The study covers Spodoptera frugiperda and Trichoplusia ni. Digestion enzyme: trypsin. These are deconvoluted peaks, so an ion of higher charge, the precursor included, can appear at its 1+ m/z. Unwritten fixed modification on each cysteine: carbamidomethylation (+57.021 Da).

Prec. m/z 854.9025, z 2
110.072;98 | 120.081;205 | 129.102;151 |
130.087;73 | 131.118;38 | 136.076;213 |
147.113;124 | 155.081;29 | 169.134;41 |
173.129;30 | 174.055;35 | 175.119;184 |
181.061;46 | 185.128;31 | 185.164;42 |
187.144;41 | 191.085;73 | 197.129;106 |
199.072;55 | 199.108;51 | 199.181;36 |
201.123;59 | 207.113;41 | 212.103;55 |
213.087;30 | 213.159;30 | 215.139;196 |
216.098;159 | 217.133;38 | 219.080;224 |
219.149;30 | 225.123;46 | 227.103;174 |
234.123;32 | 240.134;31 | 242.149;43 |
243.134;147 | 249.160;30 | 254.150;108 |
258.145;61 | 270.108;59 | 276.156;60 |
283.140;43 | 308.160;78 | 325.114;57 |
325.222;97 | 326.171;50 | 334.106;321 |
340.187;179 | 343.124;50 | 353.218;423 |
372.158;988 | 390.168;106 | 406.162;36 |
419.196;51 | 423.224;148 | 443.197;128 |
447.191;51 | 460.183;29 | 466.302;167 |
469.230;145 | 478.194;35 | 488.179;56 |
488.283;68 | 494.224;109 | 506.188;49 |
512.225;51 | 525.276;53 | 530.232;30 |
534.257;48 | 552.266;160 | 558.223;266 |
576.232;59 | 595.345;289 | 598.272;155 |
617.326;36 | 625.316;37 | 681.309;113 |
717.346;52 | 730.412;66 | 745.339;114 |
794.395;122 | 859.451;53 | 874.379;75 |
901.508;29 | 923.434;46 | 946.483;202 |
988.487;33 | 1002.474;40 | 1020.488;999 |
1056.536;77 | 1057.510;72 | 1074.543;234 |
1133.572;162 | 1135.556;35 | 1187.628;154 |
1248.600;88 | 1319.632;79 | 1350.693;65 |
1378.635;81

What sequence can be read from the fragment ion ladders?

Given a precursor m/z of 854.9025 and a charge of 2+, the neutral mass equals 1707.790 Da.

y series, read from the C-terminus, beginning at water plus a proton (19.018):
y1 147.113: +128.095 = K
y2 276.156: +129.043 = E
y3 423.224: +147.068 = F
y4 552.266: +129.042 = E
y5 681.309: +129.043 = E
y6 794.395: +113.086 = L/I
y7 923.434: +129.039 = E
y8 1020.488: +97.054 = P
y9 1133.572: +113.084 = L/I
y10 1248.600: +115.028 = D
y11 1319.632: +71.032 = A
Gap between the last y ion and the whole peptide (MH+): 389.17 = a gap, left open

In the b series, reading runs from the N-terminus and begins at a proton (1.007):
b2 243.134: +242.127 = maybe E + L/I, or K + N; order not shown
b3 390.168: +147.034 = M(+15.99)
b? 576.232: +186.064 = maybe W, or A + D, or E + G; order not shown

These singly charged ions give only part of the sequence: <242.127>M[Oxidation]ADLPELEEFEK. Leu and Ile weigh the same, so both are written L.

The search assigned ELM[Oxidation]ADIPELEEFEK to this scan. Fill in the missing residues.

EL weighs 242.127, for the gap of 242.127.
Its calculated mass is 1707.791 Da, and the precursor gives 1707.790.

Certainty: 99%
What each peak is:
120.081,imm F
129.102,y1-H2O
130.087,y1-NH3
147.113,y1
191.085,internal-M[Oxidation]A-CO
199.108,internal-PE-CO
215.139,a2
219.080,internal-M[Oxidation]A
225.123,b2-H2O
227.103,internal-PE
243.134,b2
258.145,y2-H2O
276.156,y2
326.171,b3-CH4SO
334.106,internal-M[Oxidation]AD
340.187,internal-IPE
372.158,b3-H2O
390.168,b3
406.162,internal-EEF
423.224,y3
443.197,b4-H2O
447.191,internal-LM[Oxidation]AD
469.230,internal-PELE
534.257,y4-H2O
552.266,y4
558.223,b5-H2O
576.232,b5
598.272,internal-PELEE
625.316,b6-CH4SO
681.309,y5
745.339,internal-PELEEF
794.395,y6
923.434,y7
1002.474,y8-H2O
1020.488,y8
1133.572,y9
1248.600,y10
1319.632,y11